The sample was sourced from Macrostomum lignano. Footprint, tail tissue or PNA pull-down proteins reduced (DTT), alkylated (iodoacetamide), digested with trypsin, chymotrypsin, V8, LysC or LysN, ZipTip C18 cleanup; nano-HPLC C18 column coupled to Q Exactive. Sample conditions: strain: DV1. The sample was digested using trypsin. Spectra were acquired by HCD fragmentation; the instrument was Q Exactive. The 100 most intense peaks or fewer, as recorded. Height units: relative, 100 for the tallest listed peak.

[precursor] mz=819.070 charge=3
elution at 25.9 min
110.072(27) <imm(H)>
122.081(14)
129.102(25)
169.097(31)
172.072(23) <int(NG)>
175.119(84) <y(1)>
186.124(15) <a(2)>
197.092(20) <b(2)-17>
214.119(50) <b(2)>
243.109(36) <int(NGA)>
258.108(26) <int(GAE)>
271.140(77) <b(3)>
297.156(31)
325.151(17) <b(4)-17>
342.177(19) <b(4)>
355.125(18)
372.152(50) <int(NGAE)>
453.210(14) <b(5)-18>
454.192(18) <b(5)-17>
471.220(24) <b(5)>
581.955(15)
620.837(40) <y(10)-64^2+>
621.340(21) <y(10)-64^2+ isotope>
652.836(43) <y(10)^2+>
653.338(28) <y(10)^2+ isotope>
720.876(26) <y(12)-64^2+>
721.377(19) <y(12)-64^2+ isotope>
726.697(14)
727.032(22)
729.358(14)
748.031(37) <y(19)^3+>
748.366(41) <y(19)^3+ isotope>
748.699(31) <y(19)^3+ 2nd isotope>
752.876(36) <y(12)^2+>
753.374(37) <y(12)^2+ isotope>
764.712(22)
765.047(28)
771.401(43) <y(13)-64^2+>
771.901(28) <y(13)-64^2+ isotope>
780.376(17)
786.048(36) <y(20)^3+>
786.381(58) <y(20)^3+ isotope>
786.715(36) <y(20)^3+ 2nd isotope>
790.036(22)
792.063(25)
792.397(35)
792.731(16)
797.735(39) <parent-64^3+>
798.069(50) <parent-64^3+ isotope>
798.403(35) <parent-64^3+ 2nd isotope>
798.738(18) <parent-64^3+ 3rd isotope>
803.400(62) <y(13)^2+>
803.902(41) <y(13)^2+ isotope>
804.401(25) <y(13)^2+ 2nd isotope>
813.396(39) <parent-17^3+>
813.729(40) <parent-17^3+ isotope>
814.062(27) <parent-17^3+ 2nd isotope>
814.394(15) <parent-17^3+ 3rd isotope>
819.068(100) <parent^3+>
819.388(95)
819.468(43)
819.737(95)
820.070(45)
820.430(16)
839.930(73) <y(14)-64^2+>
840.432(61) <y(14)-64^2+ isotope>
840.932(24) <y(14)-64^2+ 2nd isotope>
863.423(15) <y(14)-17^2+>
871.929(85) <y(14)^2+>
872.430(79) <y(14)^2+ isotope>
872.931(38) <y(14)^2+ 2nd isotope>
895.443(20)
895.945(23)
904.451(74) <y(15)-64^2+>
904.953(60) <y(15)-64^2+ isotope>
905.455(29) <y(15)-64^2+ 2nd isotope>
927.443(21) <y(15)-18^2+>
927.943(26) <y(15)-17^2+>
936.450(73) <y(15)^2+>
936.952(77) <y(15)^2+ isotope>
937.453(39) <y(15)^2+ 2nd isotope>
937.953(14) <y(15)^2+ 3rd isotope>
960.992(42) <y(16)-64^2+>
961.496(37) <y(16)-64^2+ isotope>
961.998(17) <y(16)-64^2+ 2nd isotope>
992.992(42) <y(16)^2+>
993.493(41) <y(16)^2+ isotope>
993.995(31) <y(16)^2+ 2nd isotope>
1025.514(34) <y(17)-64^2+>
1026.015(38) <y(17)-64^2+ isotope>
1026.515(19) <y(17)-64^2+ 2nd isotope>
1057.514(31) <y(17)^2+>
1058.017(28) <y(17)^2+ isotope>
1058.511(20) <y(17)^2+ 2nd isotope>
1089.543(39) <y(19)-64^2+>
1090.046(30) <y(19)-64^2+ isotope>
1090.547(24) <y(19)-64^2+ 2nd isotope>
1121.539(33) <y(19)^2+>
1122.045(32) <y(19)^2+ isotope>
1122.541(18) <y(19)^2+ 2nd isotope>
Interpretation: VNGAEIEHTAEPKEETEIM[+15.9949]RR
Chance of being right: 99%
Modified residues: oxidation on M19
Theoretical neutral mass: 2454.1809 Da
Intensity explained: 81%
Bond coverage: 11 of 20
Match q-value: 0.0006